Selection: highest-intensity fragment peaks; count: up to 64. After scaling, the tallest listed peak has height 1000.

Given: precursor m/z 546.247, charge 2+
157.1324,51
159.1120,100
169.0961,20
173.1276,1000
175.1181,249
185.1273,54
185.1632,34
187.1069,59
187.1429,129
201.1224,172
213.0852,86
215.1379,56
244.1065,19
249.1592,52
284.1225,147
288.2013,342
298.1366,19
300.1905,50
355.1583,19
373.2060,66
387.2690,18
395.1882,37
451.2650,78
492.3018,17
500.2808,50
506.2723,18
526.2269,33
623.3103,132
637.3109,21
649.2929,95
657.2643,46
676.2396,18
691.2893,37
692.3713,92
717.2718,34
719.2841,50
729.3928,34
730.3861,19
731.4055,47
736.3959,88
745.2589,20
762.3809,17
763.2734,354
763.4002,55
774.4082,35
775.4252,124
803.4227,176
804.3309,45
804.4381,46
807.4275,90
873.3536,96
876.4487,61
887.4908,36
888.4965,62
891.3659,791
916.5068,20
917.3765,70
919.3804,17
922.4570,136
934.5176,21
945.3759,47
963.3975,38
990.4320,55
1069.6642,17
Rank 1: TVSFMMPEK and a sodium ion in place of a proton (+21.982 Da), position not fixed by the fragments (90%)
Neutral mass: 1090.479 Da
Assignments: 173.1276 a2; 201.1224 b2; 298.1366 y2; 395.1882 y3; 526.2269 y4; 657.2643 y5; 804.3309 y6; 873.3536 y7-H2O; 891.3659 y7; 917.3765 a8; 945.3759 b8; 990.4320 y8

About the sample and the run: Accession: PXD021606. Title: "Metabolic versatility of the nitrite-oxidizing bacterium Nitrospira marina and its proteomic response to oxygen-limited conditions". Species sampled: Nitrospira marina Nb-295. The sample was digested using trypsin. For these measurements the instrument was Q Exactive.